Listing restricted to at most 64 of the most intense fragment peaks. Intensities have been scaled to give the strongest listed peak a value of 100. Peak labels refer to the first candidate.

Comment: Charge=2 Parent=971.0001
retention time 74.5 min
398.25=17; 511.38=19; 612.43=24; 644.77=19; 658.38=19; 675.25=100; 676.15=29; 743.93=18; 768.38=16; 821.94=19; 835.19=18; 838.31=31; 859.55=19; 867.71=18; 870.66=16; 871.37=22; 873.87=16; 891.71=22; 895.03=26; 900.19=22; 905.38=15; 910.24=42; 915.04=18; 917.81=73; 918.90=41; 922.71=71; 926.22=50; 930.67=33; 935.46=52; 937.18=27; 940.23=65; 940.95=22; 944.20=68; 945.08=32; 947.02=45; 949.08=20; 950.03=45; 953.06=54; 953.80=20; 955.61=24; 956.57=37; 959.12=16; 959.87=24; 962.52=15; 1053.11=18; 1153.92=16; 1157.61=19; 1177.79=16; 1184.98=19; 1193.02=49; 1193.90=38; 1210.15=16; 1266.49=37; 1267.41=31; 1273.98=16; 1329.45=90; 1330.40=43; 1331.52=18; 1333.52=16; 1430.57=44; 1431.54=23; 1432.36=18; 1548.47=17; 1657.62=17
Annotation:
b3	398.25
y6	675.25
y6+i	676.15
a7	768.38
y8	871.37
b8	910.24
b11	1266.49
b11+i	1267.41
y12	1329.45
y12+i	1330.40
y13	1430.57
y13+i	1431.54
y15	1657.62
Hits:
* (cam)-IINITPSNC(cam)PVPVNMSK - 0.40
* another sequence or form - 0.60
Precursor neutral mass: 1939.986 Da

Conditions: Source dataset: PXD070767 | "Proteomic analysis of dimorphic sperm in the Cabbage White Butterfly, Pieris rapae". Material from Pieris rapae rapae was analysed. The study characterizes the sperm proteome of the Cabbage White butterfly, comparing fertilizing eupyrene sperm with anucleate apyrene sperm. Sperm morphs were separated by panning from wild-caught adult males, pooled three males per biological replicate (six per morph), and analyzed label-free with technical replicates. Conditions of this sample: health: wild-caught adult male. The proteins were cleaved with trypsin. The instrument in this experiment was Orbitrap Fusion Lumos; ions were fragmented by CID. Fragment tolerance: 0.5 m/z.